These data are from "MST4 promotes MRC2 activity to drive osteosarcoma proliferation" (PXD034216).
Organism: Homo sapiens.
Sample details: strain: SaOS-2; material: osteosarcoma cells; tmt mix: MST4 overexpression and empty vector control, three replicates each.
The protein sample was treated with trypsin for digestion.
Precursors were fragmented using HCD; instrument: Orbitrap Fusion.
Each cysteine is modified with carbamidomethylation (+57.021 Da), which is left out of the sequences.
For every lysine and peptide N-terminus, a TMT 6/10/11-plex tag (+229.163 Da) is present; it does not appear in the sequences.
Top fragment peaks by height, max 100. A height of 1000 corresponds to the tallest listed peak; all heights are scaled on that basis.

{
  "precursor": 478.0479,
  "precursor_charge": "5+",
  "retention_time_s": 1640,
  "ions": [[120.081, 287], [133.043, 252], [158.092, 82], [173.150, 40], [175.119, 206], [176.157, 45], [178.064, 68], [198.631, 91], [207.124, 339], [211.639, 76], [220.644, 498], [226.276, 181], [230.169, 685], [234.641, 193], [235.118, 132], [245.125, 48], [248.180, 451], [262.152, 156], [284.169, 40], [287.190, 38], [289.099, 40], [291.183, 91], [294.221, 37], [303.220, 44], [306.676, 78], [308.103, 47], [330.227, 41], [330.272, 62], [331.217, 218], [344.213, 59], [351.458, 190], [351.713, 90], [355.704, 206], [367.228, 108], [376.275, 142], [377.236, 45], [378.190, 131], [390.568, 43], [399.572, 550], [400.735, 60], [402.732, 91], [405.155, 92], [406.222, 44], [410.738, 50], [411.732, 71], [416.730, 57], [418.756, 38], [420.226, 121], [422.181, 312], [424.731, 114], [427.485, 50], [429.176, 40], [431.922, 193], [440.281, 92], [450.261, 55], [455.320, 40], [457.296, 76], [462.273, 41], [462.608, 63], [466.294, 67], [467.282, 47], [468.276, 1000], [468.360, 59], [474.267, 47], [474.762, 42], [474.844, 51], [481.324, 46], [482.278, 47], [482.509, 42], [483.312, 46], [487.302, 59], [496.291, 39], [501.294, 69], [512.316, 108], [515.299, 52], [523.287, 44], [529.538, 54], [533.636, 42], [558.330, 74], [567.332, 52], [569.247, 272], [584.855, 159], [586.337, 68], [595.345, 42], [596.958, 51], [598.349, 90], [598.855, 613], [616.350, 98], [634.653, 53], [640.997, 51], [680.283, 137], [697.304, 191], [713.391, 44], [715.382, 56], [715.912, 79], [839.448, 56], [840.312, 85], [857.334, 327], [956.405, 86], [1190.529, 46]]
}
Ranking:
1) THLEEKPHVCQFCSR: very high
Formula: C97[13C]8H166N28[15N]2O29S2; Theoretical neutral mass: 2385.2088 Da; Precursor mass error: -2.4 ppm; Bonds covered: 14 of 14; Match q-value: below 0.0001; Taxon: Homo sapiens
Ion assignments: y1 (175.119), y2 (262.152), y3 (422.181), y4 (569.247), y5 (697.304), y6 (857.334), y6 2+ (429.176), y7 (956.405), b1 (331.217), b2 (468.276), b2 2+ (234.641), b3 2+ (291.183), b4 2+ (355.704), b5 (839.448), b5 2+ (420.226), b6 2+ (598.855), b6 3+ (399.572), b7 3+ (431.922), b8 2+ (715.912), y1-NH3 (158.092), y2-NH3 (245.125), y3-NH3 (405.155), y5-NH3 (680.283), y6-NH3 (840.312), b2-H2O (450.261), a1 (303.220), a2 (440.281), int. PH-CO (207.124), int. PH (235.118), int. CQ (289.099), int. FC (308.103), int. KP (455.320), int. EEK (616.350), imm(F) (120.081), imm(C(cam)) (133.043), tag ion (230.169)